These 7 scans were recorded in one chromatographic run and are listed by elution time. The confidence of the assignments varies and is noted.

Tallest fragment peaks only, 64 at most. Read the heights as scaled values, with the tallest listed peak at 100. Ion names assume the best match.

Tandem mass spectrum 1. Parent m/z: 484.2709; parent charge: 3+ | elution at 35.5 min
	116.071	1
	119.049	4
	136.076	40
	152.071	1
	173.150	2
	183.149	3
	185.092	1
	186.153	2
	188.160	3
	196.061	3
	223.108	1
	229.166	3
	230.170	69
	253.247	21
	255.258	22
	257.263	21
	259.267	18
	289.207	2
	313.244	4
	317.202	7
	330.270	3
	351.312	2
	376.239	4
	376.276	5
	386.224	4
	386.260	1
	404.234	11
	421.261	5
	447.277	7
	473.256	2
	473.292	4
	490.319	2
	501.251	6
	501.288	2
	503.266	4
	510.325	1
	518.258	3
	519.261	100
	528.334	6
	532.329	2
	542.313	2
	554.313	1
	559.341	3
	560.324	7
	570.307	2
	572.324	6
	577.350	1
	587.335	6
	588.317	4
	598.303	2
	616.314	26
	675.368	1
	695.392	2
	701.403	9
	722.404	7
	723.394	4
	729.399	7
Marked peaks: no assignments
Call: no peptide assigned

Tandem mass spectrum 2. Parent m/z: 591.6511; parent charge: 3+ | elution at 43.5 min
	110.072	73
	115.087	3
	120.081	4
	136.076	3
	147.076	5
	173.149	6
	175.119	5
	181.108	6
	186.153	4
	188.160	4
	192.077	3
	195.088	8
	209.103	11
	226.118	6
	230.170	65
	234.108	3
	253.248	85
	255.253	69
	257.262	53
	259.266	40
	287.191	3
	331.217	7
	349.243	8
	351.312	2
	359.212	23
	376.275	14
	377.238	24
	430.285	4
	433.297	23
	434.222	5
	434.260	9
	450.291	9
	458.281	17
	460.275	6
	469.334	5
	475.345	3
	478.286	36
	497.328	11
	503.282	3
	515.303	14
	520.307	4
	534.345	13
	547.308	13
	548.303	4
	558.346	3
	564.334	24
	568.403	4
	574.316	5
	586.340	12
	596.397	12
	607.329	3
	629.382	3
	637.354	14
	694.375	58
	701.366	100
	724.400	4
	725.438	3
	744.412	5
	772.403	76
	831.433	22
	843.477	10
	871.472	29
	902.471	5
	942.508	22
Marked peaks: 110.072 (immonium H), 181.108 (int. AH-28), 195.088 (int. HG), 209.103 (int. AH), 230.170 (intact tag), 331.217 (a1), 359.212 (b1), 376.275 (y1), 430.285 (a2), 433.297 (y2), 458.281 (b2), 515.303 (b3), 534.345 (y3), 558.346 (a4), 586.340 (b4), 637.354 (y4), 694.375 (y5), 701.366 (b5), 744.412 (a6), 772.403 (b6), 831.433 (y6), 843.477 (a7), 871.472 (b7), 902.471 (y7), 942.508 (b8)
Call: [+229.1629]-EVGADAVAHGCTGK[+229.1629]
Probability: 0.90

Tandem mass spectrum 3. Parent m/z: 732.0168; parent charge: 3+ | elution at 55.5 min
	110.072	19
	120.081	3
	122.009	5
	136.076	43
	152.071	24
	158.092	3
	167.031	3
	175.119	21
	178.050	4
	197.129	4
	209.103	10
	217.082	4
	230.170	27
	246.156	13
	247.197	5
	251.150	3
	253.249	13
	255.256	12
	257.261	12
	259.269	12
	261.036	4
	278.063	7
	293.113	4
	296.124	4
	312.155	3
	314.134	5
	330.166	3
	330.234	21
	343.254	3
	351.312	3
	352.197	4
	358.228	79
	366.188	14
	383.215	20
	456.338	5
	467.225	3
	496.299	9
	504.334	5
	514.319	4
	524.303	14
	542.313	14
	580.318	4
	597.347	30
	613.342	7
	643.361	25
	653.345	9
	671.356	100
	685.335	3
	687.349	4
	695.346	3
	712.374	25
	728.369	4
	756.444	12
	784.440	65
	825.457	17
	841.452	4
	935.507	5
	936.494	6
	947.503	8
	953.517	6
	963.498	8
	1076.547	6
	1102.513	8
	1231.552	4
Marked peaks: no assignments
Call: unassigned

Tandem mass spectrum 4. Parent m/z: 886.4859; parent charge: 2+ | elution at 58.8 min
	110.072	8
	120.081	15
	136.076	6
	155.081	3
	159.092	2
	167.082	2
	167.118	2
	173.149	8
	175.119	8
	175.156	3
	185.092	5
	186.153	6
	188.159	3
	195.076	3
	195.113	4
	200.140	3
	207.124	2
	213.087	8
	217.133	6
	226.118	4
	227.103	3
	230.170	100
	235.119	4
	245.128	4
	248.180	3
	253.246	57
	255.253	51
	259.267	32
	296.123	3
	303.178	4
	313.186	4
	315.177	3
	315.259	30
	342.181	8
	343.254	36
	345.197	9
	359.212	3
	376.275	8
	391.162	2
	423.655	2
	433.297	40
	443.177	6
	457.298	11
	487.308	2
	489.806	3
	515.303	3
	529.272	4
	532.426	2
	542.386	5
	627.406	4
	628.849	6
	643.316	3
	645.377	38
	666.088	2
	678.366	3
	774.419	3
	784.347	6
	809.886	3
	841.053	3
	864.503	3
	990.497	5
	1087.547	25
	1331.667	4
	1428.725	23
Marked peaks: 120.081 (immonium F), 230.170 (intact tag), 315.259 (a1), 342.181 (int. PPF), 343.254 (b1), 376.275 (y1), 433.297 (y2), 443.177 (int. PSEE), 645.377 (y4), 774.419 (y5), 990.497 (y7), 1087.547 (y8), 1331.667 (y10), 1428.725 (y11)
Call: [+229.1629]-LPPFPSEEPDGK[+229.1629] as its M+1 isotope
Probability: 0.99
Mods: a TMT 6/10/11-plex tag on the N-terminus and a TMT 6/10/11-plex tag on K12 | Calculated monoisotopic mass: 1769.9605 Da | Protein: Eukaryotic translation initiation factor isoform 4G-1 (KIW84_040287, A0A9D4X4U4) | Protein's organism: Pisum sativum | Residues whose order the peaks leave open: P3-F4, S6-E7, P9-D10

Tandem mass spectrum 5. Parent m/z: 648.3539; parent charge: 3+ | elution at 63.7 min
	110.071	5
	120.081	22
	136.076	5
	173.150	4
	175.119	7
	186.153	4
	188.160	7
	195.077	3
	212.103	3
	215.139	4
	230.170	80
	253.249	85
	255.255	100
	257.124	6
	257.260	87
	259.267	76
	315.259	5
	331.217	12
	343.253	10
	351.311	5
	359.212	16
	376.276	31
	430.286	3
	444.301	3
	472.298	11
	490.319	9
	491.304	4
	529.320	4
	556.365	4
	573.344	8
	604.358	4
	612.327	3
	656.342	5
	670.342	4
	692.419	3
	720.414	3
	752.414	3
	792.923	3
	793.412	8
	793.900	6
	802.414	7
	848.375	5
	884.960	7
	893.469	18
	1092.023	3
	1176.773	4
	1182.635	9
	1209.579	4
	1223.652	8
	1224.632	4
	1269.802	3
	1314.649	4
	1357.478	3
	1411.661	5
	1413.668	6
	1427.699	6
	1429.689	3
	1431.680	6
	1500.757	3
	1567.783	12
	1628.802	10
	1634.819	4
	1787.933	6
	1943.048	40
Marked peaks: 120.081 (immonium F), 230.170 (intact tag), 331.217 (a1), 359.212 (b1), 376.276 (y1), 444.301 (a2), 472.298 (b2), 491.304 (y2), 573.344 (b3), 612.327 (y9(2+)), 692.419 (a4), 720.414 (b4), 792.923 (y12(2+)), 1223.652 (y9), 1567.783 (b12), 1943.048 (p)
Call: [+229.1629]-ELTFPGSVQEIDK[+229.1629], carrying a sodium ion in place of a proton (+21.982 Da) at an undetermined site
Probability: 0.30
Not ruled out: something unlisted (prob. 0.70)

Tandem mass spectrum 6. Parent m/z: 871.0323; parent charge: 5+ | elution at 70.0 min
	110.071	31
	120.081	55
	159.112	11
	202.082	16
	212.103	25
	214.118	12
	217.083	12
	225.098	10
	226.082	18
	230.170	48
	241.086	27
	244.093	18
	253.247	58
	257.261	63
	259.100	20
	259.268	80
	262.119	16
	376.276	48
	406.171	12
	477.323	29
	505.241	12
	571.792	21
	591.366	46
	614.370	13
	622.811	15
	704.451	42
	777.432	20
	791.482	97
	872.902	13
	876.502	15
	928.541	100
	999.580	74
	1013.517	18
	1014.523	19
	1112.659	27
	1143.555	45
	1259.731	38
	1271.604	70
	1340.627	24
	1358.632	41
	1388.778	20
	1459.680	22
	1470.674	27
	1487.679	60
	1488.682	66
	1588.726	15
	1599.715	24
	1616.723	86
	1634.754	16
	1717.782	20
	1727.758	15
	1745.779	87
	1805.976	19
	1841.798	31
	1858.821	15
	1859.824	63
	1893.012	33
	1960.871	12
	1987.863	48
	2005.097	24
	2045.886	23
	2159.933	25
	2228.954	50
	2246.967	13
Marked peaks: 110.071 (immonium H), 120.081 (immonium F), 202.082 (int. NS), 214.118 (int. NV), 217.083 (int. ES), 225.098 (int. HS), 226.082 (int. NE-18), 230.170 (intact tag), 244.093 (int. NE), 262.119 (int. FN), 376.276 (y1), 406.171 (int. SGFN), 477.323 (y2), 571.792 (b8(2+)), 591.366 (y3), 704.451 (y4), 791.482 (y5), 872.902 (b13(2+)), 928.541 (y6), 999.580 (y7), 1112.659 (y8), 1259.731 (y9), 1271.604 (b9), 1340.627 (b10-18), 1358.632 (b10), 1388.778 (y10), 1470.674 (b11-17), 1487.679 (b11), 1488.682 (b11 iso1), 1599.715 (b12-17), 1616.723 (b12), 1727.758 (b13-17), 1805.976 (y14), 1841.798 (b14-17), 1858.821 (b14), 1859.824 (b14 iso1), 1893.012 (y15), 1987.863 (b15), 2228.954 (b18-17)
Call: [+229.1629]-RGGQQQEEESEEQNEGNSVLSGFNVEFLAHSLNTK[+229.1629] as its M+1 isotope
Probability: 0.65
Not ruled out: [+229.1629]-RGGQQQEEESEEQN[+0.9840]EGNSVLSGFNVEFLAHSLNTK[+229.1629] (prob. 0.15); [+229.1629]-RGGQQQEEESEEQNEGN[+0.9840]SVLSGFNVEFLAHSLNTK[+229.1629] (prob. 0.10)

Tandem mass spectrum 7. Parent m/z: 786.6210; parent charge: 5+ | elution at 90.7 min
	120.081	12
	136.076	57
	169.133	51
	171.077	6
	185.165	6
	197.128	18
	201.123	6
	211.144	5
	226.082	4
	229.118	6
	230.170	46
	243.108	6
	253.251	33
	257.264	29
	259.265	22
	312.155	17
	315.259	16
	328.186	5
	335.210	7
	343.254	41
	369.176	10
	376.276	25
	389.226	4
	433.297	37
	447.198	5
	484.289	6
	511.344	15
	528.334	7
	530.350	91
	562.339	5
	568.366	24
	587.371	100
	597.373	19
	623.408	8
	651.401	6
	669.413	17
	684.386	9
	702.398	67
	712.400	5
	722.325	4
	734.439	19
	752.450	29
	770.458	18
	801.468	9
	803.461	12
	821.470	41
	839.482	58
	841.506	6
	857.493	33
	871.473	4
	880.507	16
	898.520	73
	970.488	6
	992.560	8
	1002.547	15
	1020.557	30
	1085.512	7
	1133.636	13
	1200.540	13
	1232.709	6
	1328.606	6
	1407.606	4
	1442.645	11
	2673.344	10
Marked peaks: 120.081 (immonium F), 230.170 (intact tag), 376.276 (y1), 568.366 (y5-18(2+)), 821.470 (b6-18), 839.482 (b6)
Call: [+229.1629]-PSTLPNQGVIDDPNDAWTSLLPQSSK[+229.1629]FWK[+229.1629]
Probability: 0.15
Not ruled out: [+229.1629]-ETIQGMIEVGMGGVK[+229.1629]FEM[+15.9949]PSQAVETVEAEK[+229.1629] as its M+1 isotope (prob. 0.10); [+229.1629]-ETIQGMIEVGM[+15.9949]GGVK[+229.1629]FEMPSQAVETVEAEK[+229.1629] as its M+1 isotope (prob. 0.10); something unlisted (prob. 0.65)

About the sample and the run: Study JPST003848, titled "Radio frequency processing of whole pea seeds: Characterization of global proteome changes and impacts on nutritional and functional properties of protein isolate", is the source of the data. The sample comes from Lathyrus oleraceus subsp. oleraceus. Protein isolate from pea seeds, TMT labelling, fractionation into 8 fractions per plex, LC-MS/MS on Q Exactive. Sample details: material: seed protein isolate. Cleaved with trypsin. Acquisition was done on Q Exactive.